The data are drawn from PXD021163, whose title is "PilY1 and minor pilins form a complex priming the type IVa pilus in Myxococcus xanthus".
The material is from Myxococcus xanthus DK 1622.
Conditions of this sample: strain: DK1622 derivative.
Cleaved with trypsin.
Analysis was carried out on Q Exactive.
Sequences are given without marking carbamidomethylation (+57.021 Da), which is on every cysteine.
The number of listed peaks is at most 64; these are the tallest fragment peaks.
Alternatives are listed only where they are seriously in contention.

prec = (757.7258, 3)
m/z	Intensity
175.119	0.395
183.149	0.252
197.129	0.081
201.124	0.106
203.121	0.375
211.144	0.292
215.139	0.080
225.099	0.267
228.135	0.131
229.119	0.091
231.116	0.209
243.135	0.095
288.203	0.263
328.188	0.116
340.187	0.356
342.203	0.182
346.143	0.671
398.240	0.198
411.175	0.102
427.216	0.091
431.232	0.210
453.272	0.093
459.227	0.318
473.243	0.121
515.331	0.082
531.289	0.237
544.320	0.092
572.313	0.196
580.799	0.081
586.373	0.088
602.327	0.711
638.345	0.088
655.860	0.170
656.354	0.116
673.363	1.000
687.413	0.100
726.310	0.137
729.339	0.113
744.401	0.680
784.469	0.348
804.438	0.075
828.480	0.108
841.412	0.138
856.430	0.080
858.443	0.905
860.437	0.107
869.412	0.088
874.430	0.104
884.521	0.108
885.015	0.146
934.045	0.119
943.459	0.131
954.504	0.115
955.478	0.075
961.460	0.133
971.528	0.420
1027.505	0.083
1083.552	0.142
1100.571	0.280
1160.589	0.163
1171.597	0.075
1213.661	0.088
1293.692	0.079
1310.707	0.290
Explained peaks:
* 175.119 = y1 +R
* 288.203 = y2 +I
* 531.289 = y4 +NE
* 602.327 = y5 +A
* 673.363 = y6 +A
* 744.401 = y7 +A
* 858.443 = y8 +N
* 971.528 = y9 +L
* 1100.571 = y10 +E
* 1213.661 = y11 +L
* 1310.707 = y12 +P
* 655.860 = y12^2+
* 231.116 = b2 +MV
* 346.143 = b3 +D
* 459.227 = b4 +L
* 572.313 = b5 +L
* 874.430 = b9
* 961.460 = b10 +S
* 1171.597 = b12 +PL
* 841.412 = y8-NH3
* 954.504 = y9-NH3
* 1083.552 = y10-NH3
* 1293.692 = y12-NH3
* 856.430 = b9-H2O
* 943.459 = b10-H2O
* 203.121 = a2
* 431.232 = a4
* 544.320 = a5
* 183.149 = int. PL-CO
* 201.124 = int. LS
* 211.144 = int. PL
* 215.139 = int. LE-CO
* 228.135 = int. LN
* 229.119 = int. DL
* 243.135 = int. LE
* 328.188 = int. VDL
* 340.187 = int. PLE
* 342.203 = int. DLL
* 427.216 = int. SPLE
* 453.272 = int. PLEL
Call: MVDLLSSGASPLELNAAANEIR
How sure: 99%
Alternatives: none
Modifications: none
Elemental formula: C96H163N27O34S
Explained intensity: 78%
Backbone bonds with an ion: 16 of 21
Taxon: Myxococcus xanthus
Precursor neutral mass: 2270.156 Da
Probable second peptide in the scan: SHWSLDPEVVFLNHGSFGACPTAVLQR [z=4] - b2 225.099, b3 411.175, y4 515.331, y6 687.413, y7 784.469